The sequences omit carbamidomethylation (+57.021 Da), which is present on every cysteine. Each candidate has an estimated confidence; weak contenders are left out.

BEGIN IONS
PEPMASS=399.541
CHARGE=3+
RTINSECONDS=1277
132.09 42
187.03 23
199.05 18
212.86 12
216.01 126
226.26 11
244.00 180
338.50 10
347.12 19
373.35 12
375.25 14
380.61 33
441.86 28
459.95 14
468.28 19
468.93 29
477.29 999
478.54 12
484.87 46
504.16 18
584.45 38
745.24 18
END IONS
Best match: GWAHLQEVEK
Probability correct: 0.99
Close rivals: none found
Elemental formula: C54H81N15O16 | Explained intensity: 79% | Bonds covered: 3 of 9 | Protein: methylmalonyl-CoA mutase (Amuc_1983, B2UNS8) | Location: 411-420 | Protein's organism: Akkermansia muciniphila | Order taken from the database: H4-K10
Labelled peaks: 477.29 is y8++ | 244.00 is b2 | 216.01 is a2 | 380.61 is y9+++ | 441.86 is y7++

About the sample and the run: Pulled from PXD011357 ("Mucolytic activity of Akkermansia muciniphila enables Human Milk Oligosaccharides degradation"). This sample is of Akkermansia muciniphila ATCC BAA-835 origin. Cell pellets lysed in SDS/DTT buffer by sonication; 40 µg protein run on a Bis-Tris gel, each lane cut into 3 slices, in-gel trypsin digestion; nLC-MS/MS on LTQ-Orbitrap XL, MaxQuant label-free quantification. The sample: strain: Muc T (ATCC BAA-835); material: cells; genotype: wild type; medium: basal medium with 0.5% purified mucin; time: 15 h. Proteins were cut into peptides with trypsin. Spectra were acquired by CID fragmentation. The fragment scans are low resolution (about ±0.5 m/z).